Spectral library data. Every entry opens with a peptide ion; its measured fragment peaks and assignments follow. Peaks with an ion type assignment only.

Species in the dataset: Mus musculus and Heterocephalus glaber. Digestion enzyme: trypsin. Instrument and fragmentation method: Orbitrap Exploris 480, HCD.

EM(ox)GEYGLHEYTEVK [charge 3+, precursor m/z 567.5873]
110.072	58	imm(H)
129.102	84	y1-H2O
130.087	62	y1-NH3
136.076	58	imm(Y)
147.113	86	y1
187.070	35	internal GE
213.087	23	b2-CH4SO
228.169	15	y2-H2O
246.182	100	y2
259.074	81	b2-H2O
308.173	19	internal GLH
316.096	27	b3-H2O
350.133	15	internal GEY
394.159	20	internal EYT
407.158	25	internal GEYG
445.135	16	b4-H2O
453.223	64	y7++
476.270	17	y4
538.277	74	y9++
619.805	98	y10++
639.332	41	y5
684.329	23	y11++
703.831	27	y12-H2O++
712.834	84	y12++
768.375	65	y6
786.356	21	y13++
905.439	79	y7
1075.528	24	y9
Match probability: 0.99

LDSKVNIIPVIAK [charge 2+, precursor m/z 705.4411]
129.102	63	y1-H2O
130.087	11	y1-NH3
147.113	19	y1
169.134	9	internal PV-CO
197.129	21	internal PV
198.125	10	internal SK-H2O
200.140	6	y2-H2O
201.124	7	a2
216.135	39	internal SK
218.151	38	y2
228.135	7	internal NI
229.119	9	b2
310.213	20	internal IPV
313.150	6	internal DSK-H2O
327.204	11	internal VNI
331.160	9	internal DSK
331.236	28	y3
341.219	11	internal NII
381.251	11	internal PVIA
426.234	11	b4-H2O
444.247	10	b4
490.795	10	b9++
525.303	16	b5-H2O
527.356	100	y5
543.314	26	b5
547.867	11	y10++
591.382	24	y11++
640.447	17	y6
648.899	5	y12++
657.362	16	b6
696.930	5	prec-NH3++
752.433	7	b7-H2O
753.523	11	y7
770.445	31	b7
867.568	52	y8
883.526	31	b8
966.635	40	y9
1079.656	17	b10
Match probability: 0.99